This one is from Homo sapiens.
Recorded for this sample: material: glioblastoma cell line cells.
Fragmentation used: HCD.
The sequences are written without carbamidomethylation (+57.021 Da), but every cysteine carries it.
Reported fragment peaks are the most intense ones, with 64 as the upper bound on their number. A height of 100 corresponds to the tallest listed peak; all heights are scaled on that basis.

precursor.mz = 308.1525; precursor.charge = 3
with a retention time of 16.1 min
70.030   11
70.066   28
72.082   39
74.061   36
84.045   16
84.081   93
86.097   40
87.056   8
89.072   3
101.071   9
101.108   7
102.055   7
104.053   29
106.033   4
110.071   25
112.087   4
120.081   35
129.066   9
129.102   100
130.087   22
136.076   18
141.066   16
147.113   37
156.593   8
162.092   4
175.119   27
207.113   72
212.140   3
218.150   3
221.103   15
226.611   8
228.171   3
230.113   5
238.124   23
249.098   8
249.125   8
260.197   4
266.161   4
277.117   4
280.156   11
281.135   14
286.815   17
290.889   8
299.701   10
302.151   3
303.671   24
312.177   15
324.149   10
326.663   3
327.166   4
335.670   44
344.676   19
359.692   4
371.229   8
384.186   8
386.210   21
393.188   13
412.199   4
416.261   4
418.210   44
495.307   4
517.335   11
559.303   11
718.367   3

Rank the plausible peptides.
SFEHM[+15.9949]KK - 0.90

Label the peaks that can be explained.
147.113 y1; 74.061 y1++; 559.303 y4; 280.156 y4++; 344.676 y5++; 418.210 y6++; 129.102 y1-H2O; 130.087 y1-NH3; 495.307 y4-CH4SO; 335.670 y5-H2O++; 386.210 y6-CH4SO++; 207.113 a2; 302.151 prec-H2O+++; 84.045 immonium E-H2O; 84.081 immonium K-NH3; 101.108 immonium K; 102.055 immonium E; 104.053 immonium M; 110.071 immonium H; 120.081 immonium F

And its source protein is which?
Glucosamine 6-phosphate N-acetyltransferase (GNPNAT1, Q96EK6), residues 74 to 80.

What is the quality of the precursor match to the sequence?
m/z (calc) = 308.1532; error = -2.3 ppm.

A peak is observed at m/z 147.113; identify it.
The peak at m/z 147.113 is the ion y1, which here means the last residue (K), charge 1+.

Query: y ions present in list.
y1, y4, y5 and y6.